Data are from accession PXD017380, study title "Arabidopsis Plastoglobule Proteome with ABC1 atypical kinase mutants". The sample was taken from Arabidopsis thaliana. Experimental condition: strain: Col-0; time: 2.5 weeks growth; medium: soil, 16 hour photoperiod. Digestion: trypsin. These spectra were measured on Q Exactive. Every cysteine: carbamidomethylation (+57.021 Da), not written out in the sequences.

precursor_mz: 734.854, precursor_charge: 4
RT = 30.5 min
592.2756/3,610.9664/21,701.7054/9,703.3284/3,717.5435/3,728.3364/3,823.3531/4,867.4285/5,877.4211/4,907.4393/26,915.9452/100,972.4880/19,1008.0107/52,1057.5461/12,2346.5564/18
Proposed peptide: no peptide assigned